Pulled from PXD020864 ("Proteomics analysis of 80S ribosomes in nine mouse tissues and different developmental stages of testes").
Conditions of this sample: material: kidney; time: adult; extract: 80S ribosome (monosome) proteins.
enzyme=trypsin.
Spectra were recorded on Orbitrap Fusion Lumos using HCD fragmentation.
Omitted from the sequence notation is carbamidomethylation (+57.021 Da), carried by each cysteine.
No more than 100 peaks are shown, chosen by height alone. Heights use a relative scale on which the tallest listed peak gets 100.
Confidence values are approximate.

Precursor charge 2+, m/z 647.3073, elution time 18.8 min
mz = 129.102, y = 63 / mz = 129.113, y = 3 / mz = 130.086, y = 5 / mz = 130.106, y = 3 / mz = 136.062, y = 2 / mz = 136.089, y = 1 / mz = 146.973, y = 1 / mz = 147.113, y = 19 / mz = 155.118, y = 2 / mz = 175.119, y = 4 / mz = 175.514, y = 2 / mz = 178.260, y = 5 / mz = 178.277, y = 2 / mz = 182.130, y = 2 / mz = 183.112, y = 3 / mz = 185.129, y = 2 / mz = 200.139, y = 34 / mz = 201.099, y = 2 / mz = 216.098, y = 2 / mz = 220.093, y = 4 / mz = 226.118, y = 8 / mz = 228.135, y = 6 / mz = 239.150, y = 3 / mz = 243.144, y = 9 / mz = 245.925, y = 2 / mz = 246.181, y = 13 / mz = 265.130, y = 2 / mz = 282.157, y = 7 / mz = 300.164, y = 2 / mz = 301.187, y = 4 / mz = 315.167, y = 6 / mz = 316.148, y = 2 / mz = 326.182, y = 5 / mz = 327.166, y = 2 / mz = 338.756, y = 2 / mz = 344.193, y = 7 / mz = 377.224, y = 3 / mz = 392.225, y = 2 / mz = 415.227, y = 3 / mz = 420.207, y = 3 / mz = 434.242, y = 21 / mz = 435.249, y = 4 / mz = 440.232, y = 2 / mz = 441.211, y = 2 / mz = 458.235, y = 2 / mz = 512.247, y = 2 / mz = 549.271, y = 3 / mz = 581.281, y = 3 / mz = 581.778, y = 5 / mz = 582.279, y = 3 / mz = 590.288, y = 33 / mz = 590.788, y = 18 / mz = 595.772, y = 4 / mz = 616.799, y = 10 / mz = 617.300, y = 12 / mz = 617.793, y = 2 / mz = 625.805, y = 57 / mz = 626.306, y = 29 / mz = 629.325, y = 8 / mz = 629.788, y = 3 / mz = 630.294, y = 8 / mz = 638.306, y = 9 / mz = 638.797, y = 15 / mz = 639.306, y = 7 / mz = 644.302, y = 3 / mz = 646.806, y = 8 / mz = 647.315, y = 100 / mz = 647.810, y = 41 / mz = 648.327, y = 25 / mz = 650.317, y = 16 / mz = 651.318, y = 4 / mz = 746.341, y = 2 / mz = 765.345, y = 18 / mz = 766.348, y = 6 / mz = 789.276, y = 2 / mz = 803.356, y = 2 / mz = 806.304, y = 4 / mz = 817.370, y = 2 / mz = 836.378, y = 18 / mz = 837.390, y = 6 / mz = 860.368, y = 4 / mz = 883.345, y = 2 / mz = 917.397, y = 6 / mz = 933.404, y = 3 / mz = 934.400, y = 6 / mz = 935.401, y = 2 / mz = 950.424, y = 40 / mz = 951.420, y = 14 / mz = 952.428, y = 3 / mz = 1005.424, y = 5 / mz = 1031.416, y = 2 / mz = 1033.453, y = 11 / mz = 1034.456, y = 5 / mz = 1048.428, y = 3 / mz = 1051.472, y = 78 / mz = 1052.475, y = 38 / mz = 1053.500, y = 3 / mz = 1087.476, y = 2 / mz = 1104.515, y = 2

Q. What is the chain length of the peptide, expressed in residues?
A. The peptide has 11 residues.

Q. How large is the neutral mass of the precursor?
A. 1292.600 Da, which is the difference m/z − 1.00728 multiplied by 2.

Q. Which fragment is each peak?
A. y1 +K 147.113; y2 +V 246.181; y3 +M 377.224; y4 +G 434.242; y6 +SE 650.317; b5 644.302; b7 +SE 860.368; b8 +G 917.397; b9 +M 1048.428; y1-H2O 129.102; y1-NH3 130.086; b9-NH3 1031.416; precursor-H2O++ 638.306; precursor-NH3++ 638.797; precursor++ 647.315; y1-H2O 13C 130.106; y4 13C 435.249; y6 13C 651.318

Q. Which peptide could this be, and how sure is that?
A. ICQLESEGMVK
Confidence: high